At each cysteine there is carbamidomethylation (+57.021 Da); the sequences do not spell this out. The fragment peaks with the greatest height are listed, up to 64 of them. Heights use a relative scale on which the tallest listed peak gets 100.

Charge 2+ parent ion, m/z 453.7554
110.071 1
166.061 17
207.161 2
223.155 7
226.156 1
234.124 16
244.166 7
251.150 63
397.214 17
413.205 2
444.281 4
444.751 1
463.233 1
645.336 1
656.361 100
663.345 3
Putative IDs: {"IHPDSLPK": "98%"}
Mods: none
Molecular formula: C41H67N11O12
Precursor mass error: -0.9 ppm
Intensity explained: 86%
Bond coverage: 4 of 7
Precursor neutral mass: 905.496 Da
Stretches of unproven order: P3-D4, S5-L6, P7-K8
Fragment ions:
| m/z | ion |
|---|---|
| 110.071 | imm(H) |
| 223.155 | a2 |
| 226.156 | y2-H2O |
| 244.166 | y2 |
| 251.150 | b2 |
| 397.214 | y7++ |
| 413.205 | internal PDSL |
| 444.281 | y4 |
| 444.751 | p-H2O++ |
| 463.233 | b4 |
| 645.336 | b6-H2O |
| 656.361 | y6 |
| 663.345 | b6 |

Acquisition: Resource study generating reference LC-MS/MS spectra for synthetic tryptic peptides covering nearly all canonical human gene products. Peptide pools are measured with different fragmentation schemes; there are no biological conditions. Fragmentation was done with HCD. Sample: chemically synthesised peptides.